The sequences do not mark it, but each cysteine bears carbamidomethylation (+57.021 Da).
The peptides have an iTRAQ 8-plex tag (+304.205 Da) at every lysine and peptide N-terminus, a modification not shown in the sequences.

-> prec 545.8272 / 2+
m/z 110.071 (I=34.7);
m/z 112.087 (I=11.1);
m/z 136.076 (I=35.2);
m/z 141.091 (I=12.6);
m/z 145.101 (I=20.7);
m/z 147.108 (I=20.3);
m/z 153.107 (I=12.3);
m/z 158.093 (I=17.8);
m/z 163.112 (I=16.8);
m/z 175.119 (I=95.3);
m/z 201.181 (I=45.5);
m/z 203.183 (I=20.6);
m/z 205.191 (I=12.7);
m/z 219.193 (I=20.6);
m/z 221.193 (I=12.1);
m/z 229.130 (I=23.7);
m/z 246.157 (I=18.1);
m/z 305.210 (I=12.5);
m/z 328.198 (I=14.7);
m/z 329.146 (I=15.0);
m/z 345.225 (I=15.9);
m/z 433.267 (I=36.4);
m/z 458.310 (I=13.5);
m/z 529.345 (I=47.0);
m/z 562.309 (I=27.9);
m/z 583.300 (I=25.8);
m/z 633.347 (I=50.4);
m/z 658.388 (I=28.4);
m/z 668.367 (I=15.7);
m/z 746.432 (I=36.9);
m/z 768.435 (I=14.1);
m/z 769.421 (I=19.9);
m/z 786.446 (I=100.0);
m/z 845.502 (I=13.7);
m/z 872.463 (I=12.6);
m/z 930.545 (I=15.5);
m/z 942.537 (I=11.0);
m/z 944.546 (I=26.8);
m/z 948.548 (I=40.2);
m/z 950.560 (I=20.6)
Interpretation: QEALVAR - firm
Modified residues: only the fixed ones; Elemental formula: C40[13C]7H83N14[15N]O14; Precursor error: -4.6 ppm; Backbone bonds with an ion: 6 of 6
Matched peaks: 175.12 (y1) | 633.35 (b3) | 529.35 (y5) | 746.43 (b4) | 433.27 (b1) | 658.39 (y6) | 562.31 (b2) | 229.13 (y2-NH3) | 246.16 (y2) | 158.09 (y1-NH3) | 345.23 (y3) | 328.20 (y3-NH3) | 845.50 (b5) | 458.31 (y4) | 305.21 (cleaved tag) | 112.09 (imm R-NH3)

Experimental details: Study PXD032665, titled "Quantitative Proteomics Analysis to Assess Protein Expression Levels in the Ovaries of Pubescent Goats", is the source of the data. The sample was obtained from Capra hircus. Sample conditions: strain: Anhui white goat; material: ovary; itraq mix: prepubertal and pubertal ovaries. Cleaved with trypsin. Acquisition instrument: Q Exactive HF.